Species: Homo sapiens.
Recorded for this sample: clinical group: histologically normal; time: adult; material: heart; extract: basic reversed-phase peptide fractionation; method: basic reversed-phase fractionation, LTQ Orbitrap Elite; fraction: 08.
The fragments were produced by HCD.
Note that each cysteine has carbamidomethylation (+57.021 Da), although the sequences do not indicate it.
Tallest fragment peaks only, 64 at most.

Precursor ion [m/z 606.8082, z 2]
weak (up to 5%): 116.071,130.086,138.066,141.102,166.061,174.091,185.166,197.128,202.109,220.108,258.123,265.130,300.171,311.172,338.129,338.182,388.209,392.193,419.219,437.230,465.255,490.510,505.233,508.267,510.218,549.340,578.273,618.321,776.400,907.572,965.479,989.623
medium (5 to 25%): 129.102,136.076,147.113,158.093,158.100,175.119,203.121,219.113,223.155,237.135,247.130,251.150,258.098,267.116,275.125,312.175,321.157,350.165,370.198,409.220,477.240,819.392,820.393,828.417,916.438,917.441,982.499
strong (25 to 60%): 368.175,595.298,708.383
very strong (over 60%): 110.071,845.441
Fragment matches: y1 +R 175.119 | y2 +Y 338.182 | y3 +A 409.220 | y4 +W 595.298 | y5 +L 708.383 | y6 +H 845.441 | y7 +H 982.499 | b3 +MVH 368.175 | b4 +H 505.233 | b5 +L 618.321 | y1-NH3 158.093 | y2-NH3 321.157 | y3-NH3 392.193 | y4-NH3 578.273 | y6-NH3 828.417 | y7-NH3 965.479 | b3-H2O 350.165 | a2 203.121 | a4 477.240 | internal-HL-CO 223.155 | internal-VH 237.135 | internal-HH-CO 247.130 | internal-HL 251.150 | internal-WA 258.123 | internal-HH 275.125 | internal-LW 300.171 | internal-HHL 388.209 | internal-HLW 437.230 | internal-HLWA 508.267 | immonium H 110.071 | immonium Y 136.076
Match: MVHHLWAYR
Probability: 0.99
Monoisotopic mass: 1211.6022 Da; Precursor error: -0.3 ppm; Matched intensity: 72%; Bond coverage: 7 of 8; Observed mass: 1211.602 Da